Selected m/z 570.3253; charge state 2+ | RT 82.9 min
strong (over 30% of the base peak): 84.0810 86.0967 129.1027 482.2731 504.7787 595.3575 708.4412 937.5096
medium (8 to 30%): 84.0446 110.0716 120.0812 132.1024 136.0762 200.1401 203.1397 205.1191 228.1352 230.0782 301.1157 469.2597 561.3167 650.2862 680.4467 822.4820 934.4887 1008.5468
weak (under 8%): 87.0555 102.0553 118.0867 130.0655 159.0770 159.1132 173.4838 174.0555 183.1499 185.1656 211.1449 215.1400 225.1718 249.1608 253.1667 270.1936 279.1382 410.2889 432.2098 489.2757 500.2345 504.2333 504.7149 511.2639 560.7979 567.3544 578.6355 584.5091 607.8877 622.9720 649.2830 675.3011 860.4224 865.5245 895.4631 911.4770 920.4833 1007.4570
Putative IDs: {"RLPDLINDAL": 0.99}
PTMs: none | Precursor mass error: +1.2 ppm | Explained intensity: 63% | Bond coverage: 7 of 9 | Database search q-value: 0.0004 | Protein: Neurexin-3 (NRXN3, Q9Y4C0) | Species: Homo sapiens | Observed mass: 1138.636 Da | Residues the ladder does not order: R1-L2, P3-D4
Peak annotations: 86.0967 -> immonium L/I, 595.3575 -> b5, 482.2731 -> b4, 504.7787 -> b9 2+, 937.5096 -> b8, 708.4412 -> b6, 1008.5468 -> b9, 132.1024 -> y1, 469.2597 -> b8 2+, 822.4820 -> b7, 230.0782 -> internal ND, 200.1401 -> internal IN-CO, 203.1397 -> y2, 561.3167 -> prec-H2O 2+, 680.4467 -> a6, 228.1352 -> internal IN, 301.1157 -> internal NDA, 270.1936 -> b2, 87.0555 -> immonium N, 920.4833 -> b8-NH3, 432.2098 -> y4, 253.1667 -> b2-NH3, 183.1499 -> internal LP-CO, 211.1449 -> internal LP

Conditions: In terms of species, the sample is from Homo sapiens. Sample conditions: run type: fraction series; strain: SK-N-MC expressing HLA-A*02:01; material: cells; health: Ewing sarcoma; treatment: interferon gamma; dose: 100 IU/mL; time: 24 h; extract: HLA class I peptides (bb7.2 immunoprecipitation); fraction: 8. No enzymatic digestion preceded the measurement of these peptides. Spectra from Orbitrap Fusion, fragmentation method HCD.